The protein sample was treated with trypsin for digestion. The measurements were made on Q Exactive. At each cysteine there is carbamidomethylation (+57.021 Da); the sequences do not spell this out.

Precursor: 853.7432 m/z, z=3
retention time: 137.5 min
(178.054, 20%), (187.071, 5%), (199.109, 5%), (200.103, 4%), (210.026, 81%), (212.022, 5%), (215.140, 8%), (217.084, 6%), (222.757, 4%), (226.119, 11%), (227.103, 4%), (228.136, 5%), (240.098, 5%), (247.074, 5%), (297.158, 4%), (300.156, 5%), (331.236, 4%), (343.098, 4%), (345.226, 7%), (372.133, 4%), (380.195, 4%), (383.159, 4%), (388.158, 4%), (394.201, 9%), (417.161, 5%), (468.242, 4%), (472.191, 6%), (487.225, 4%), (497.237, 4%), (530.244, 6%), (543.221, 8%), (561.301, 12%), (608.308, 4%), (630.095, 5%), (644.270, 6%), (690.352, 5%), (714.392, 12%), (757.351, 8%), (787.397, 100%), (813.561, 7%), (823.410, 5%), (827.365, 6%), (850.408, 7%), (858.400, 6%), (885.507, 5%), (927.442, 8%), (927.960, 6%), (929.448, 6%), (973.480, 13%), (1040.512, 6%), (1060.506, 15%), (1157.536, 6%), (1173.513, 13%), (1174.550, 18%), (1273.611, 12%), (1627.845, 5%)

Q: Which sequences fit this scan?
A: {"MDPQATLTAEDIVNSWPESELGR": "almost certain"}

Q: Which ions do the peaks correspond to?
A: 345.226: y3 +LGR; 561.301: y5 +SE; 690.352: y6 +E; 787.397: y7 +P; 394.201: y7 2+; 973.480: y8 +W; 1060.506: y9 +S; 1174.550: y10 +N; 1273.611: y11 +V; 247.074: b2 +MD; 472.191: b4 +PQ; 543.221: b5 +A; 644.270: b6 +T; 757.351: b7 +L; 858.400: b8 +T; 929.448: b9 +A; 1173.513: b11 +ED; 1157.536: y10-NH3; 199.109: int(PE-CO); 200.103: int(QA); 215.140: int(TL); 217.084: int(ES); 226.119: int(PQ); 227.103: int(PE); 297.158: int(PQA); 300.156: int(ELG); 417.161: int(TAED)